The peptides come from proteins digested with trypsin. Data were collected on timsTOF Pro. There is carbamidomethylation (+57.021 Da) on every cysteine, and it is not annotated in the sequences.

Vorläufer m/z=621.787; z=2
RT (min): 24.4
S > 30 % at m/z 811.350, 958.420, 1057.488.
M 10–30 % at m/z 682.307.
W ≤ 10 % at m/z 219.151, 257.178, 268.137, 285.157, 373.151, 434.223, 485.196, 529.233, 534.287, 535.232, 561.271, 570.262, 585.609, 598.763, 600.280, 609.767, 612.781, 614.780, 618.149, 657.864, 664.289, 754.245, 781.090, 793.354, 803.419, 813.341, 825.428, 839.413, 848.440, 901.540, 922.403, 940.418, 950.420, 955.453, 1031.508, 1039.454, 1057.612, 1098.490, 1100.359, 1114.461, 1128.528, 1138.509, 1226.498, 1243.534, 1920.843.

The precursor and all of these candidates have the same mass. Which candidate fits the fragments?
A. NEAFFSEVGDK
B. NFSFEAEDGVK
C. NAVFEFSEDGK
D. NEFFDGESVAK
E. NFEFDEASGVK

Option C: NAVFEFSEDGK. Matching b and y ions: 1 for A, 1 for B, 7 for C, 1 for D and 1 for E.

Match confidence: 99%
Assignments: 682.307 y6 | 811.350 y7 | 958.420 y8 | 1057.488 y9 | 1128.528 y10 | 285.157 b3 | 561.271 b5 | 612.781 prec-H2O^2+